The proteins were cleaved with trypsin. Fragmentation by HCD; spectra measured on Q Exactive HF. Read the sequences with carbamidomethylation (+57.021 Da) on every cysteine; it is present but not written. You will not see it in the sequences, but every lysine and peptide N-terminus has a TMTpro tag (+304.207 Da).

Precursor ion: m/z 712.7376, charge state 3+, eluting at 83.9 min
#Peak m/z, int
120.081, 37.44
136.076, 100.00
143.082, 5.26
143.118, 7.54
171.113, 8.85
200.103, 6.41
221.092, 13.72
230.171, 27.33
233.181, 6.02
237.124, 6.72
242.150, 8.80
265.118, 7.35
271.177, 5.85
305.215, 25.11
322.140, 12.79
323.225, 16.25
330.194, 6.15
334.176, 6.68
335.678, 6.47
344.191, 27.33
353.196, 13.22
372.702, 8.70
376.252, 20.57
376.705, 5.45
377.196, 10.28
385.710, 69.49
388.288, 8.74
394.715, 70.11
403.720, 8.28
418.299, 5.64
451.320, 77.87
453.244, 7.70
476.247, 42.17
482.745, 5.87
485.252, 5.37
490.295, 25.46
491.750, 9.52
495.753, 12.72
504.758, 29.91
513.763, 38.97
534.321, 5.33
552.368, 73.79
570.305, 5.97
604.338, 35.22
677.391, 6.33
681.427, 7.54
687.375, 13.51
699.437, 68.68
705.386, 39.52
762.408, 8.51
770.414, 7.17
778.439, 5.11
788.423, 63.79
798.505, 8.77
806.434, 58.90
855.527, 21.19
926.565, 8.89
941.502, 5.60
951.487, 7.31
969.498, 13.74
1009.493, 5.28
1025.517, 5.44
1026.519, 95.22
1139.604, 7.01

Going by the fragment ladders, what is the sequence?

The 3+ precursor ion, m/z 712.7376, has neutral mass 2135.191 Da.

Reading from the C-terminal end, the y series starts at water plus a proton (19.018):
y1 451.320: +432.302 = K(+304.21)
y2 552.368: +101.048 = T
y3 699.437: +147.069 = F
y4 798.505: +99.068 = V
y5 855.527: +57.022 = G
y6 926.565: +71.038 = A
From the end of the y ladder to the whole peptide (MH+): 1209.63 = a stretch that the mass alone does not identify

From a start of one proton (1.007), the b ions read from the N-terminal end:
b1 376.252: +375.245 = A with the terminal +304.21
b2 490.295: +114.043 = N
b3 604.338: +114.043 = N
b4 705.386: +101.048 = T
b5 806.434: +101.048 = T
b6 969.498: +163.064 = Y
b7 1026.519: +57.021 = G
b8 1139.604: +113.085 = L/I

The complement of y 926.565 lies 71.04 from b 1139.604: A

The matched peptide reads ANNTTYGLAAGVFTK and has a calculated mass of 2135.187 Da. Caveat: nothing in these steps tells L from I.

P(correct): 0.99
Fragment assignments: 451.32 -> y1; 552.37 -> y2; 699.44 -> y3; 798.51 -> y4; 855.53 -> y5; 926.57 -> y6; 376.25 -> b1; 490.30 -> b2; 604.34 -> b3; 705.39 -> b4; 806.43 -> b5; 969.50 -> b6; 1026.52 -> b7; 1139.60 -> b8; 681.43 -> y3-18; 687.38 -> b4-18; 788.42 -> b5-18; 951.49 -> b6-18; 1009.49 -> b7-17; 677.39 -> a4; 778.44 -> a5; 941.50 -> a6; 143.08 -> int(AA); 143.12 -> int(GL-28); 171.11 -> int(GL); 200.10 -> int(AAG); 221.09 -> int(YG); 237.12 -> int(TY-28); 242.15 -> int(GLA); 265.12 -> int(TY); 322.14 -> int(TYG); 334.18 -> int(YGL); 120.08 -> immonium F; 136.08 -> immonium Y; 305.22 -> whole tag